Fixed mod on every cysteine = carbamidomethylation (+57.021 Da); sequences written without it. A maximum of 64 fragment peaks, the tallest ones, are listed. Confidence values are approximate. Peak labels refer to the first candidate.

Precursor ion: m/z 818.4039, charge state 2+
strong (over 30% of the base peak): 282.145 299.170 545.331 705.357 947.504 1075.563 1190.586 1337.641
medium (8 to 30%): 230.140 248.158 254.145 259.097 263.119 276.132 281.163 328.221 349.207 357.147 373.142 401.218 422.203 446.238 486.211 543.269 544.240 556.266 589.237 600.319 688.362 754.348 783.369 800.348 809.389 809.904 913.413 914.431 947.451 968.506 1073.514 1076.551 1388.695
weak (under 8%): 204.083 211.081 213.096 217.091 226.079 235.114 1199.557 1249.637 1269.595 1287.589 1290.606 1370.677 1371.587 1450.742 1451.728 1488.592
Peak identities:
y2 +TK	248.158
y3 +T	349.207
y5 +PV	545.331
y6 +C	705.357
y8 +EI	947.504
y9 +Q	1075.563
y10 +D	1190.586
y11 +F	1337.641
y12 +I	1450.742
b3 +QGI	299.170
b4 +F	446.238
b11	1287.589
y7-NH3^2	401.218
b3-H2O	281.163
b3-NH3	282.145
b5-NH3	544.240
b7-H2O	800.348
b8-NH3	914.431
b11-H2O	1269.595
precursor-H2O^2	809.389
precursor-NH3^2	809.904
Peptide: QGIFDQEICPVTTK (99%)
Molecular formula: C71H114N18O24S
Theoretical neutral mass: 1634.7974 Da
Precursor error: -2.5 ppm
Bonds covered: 9 of 13
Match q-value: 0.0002
Residues the ladder does not order: Q1-G2, E7-I8, P10-V11, T13-K14

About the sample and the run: Sample from Oncorhynchus mykiss. The proteins were cleaved with trypsin. Recorded on TripleTOF 5600.